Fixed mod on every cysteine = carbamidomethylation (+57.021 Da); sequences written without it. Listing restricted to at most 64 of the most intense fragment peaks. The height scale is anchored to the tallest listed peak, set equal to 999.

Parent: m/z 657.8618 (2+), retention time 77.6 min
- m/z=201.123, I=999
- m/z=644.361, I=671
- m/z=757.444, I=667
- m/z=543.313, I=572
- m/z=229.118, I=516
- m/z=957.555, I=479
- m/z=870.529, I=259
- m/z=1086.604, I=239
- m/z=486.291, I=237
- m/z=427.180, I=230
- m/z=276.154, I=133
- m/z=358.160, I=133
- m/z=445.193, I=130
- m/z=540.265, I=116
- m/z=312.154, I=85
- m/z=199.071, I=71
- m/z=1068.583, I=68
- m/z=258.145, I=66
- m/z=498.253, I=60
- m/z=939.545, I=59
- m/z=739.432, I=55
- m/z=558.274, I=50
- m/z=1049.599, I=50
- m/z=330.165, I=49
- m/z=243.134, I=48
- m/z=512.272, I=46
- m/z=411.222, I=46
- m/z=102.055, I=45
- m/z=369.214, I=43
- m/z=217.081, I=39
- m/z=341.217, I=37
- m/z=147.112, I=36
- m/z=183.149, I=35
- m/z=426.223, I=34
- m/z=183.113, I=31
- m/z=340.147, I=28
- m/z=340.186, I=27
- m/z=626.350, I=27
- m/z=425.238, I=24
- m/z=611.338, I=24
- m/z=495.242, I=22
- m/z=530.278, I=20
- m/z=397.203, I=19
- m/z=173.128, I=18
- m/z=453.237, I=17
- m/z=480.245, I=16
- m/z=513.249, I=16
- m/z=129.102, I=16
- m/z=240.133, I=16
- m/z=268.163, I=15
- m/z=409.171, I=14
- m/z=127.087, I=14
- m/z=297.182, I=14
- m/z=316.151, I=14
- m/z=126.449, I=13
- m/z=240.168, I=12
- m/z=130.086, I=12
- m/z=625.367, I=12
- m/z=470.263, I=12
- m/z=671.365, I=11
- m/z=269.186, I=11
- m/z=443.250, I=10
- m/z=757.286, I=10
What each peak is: {"y1": 147.112, "y2": 276.154, "y4": 486.291, "y5": 543.313, "y6": 644.361, "y7": 757.444, "y8": 870.529, "y9": 957.555, "y10": 1086.604, "b2": 229.118, "b3": 358.160, "b4": 445.193, "b5": 558.274, "b6": 671.365, "y1-H2O": 129.102, "y1-NH3": 130.086, "y2-H2O": 258.145, "y6-H2O": 626.350, "y7-H2O": 739.432, "y9-H2O": 939.545, "y10-H2O": 1068.583, "b3-H2O": 340.147, "b4-H2O": 427.180, "b5-H2O": 540.265, "a2": 201.123, "a3": 330.165, "a5": 530.278, "internal-ES-H2O": 199.071, "internal-ES": 217.081, "internal-LE": 243.134, "internal-GPI": 268.163, "internal-PIE": 340.186, "internal-LTGP": 369.214, "internal-LESL": 443.250, "E immonium": 102.055}
Ranking:
* DLESLLTGPIEK - 99%
PTMs: none
Elemental formula: C58H99N13O21
Calculated monoisotopic mass: 1313.7078 Da
Backbone bonds with an ion: 9 of 11

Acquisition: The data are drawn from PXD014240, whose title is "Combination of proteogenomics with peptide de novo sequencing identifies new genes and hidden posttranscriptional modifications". The sample was obtained from Sordaria macrospora. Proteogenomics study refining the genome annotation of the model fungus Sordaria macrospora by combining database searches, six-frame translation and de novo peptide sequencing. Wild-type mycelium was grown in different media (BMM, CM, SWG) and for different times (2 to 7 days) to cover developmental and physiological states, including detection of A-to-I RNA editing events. The sample: strain: R19027 (wild type); genotype: wild type; genome: PRJNA391581; material: mycelium; time: 7 days; medium: BMM liquid medium; method: trypsin digestion, pH 8. Digestion enzyme: trypsin.